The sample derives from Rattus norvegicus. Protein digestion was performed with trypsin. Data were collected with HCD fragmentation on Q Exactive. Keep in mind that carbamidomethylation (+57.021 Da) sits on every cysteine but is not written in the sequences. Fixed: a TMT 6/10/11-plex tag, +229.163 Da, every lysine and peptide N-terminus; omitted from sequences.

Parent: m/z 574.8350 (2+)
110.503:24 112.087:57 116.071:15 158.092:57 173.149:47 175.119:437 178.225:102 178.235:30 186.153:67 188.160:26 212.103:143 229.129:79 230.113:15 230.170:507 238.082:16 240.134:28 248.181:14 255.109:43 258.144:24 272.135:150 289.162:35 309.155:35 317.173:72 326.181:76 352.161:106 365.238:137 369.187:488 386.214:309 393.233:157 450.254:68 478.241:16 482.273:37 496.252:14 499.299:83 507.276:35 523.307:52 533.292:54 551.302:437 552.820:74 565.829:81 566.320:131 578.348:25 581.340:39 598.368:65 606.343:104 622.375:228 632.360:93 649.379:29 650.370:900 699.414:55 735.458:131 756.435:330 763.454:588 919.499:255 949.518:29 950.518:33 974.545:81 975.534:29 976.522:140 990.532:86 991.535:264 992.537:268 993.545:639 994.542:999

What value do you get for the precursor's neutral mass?
The value is 1147.655 Da, the product of (m/z − 1.00728) and 2.

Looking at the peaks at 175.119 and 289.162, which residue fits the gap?
Between the peaks lies a gap of 114.043, matching asparagine (N), for which the residue mass is 114.043.

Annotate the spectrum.
y1+ = 175.119, y2+ = 289.162, y3+ = 386.214, y4+ = 499.299, y5+ = 598.368, y6+ = 699.414, y7+ = 756.435, b1+ = 393.233, b2+ = 450.254, b3+ = 551.302, b4+ = 650.370, b5+ = 763.454, b7+ = 974.545, y1-NH3+ = 158.092, y2-NH3+ = 272.135, y3-NH3+ = 369.187, y4-NH3+ = 482.273, y5-NH3+ = 581.340, b3-H2O+ = 533.292, b4-H2O+ = 632.360, a1+ = 365.238, a3+ = 523.307, a4+ = 622.375, a5+ = 735.458, precursor-H2O++ = 565.829, precursor-NH3++ = 566.320, internal-PN = 212.103, internal-GTV-H2O = 240.134, internal-GTV = 258.144, R-NH3 immonium = 112.087, intact tag = 230.170

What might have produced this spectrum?
YGTVIPNR
Estimated probability: 99%